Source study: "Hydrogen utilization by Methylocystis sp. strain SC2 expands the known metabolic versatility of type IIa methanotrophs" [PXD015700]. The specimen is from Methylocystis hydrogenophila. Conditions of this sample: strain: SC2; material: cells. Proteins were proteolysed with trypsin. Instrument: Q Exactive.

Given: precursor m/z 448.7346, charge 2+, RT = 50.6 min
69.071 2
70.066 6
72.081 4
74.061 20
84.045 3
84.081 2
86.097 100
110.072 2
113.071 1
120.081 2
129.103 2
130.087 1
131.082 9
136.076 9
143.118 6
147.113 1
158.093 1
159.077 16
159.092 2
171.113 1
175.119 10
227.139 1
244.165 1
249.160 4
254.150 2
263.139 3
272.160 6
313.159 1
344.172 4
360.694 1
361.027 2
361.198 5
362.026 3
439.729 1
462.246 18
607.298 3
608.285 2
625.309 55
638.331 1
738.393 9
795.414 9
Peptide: TGIYTWR (probable, 95%)
Modifications: none
Monoisotopic mass: 895.4552 Da
Mass error: -0.6 ppm
Explained intensity: 88%
Measured neutral mass: 895.455 Da
Ion assignments:
175.119: y1
361.198: y2
462.246: y3
625.309: y4
313.159: y4 2+
738.393: y5
795.414: y6
159.077: b2
272.160: b3
158.093: y1-NH3
344.172: y2-NH3
607.298: y4-H2O
608.285: y4-NH3
360.694: y5-H2O 2+
254.150: b3-H2O
74.061: a1
131.082: a2
244.165: a3
439.729: precursor-H2O 2+
143.118: internal GI-CO
171.113: internal GI
86.097: imm. L/I
136.076: imm. Y
159.092: imm. W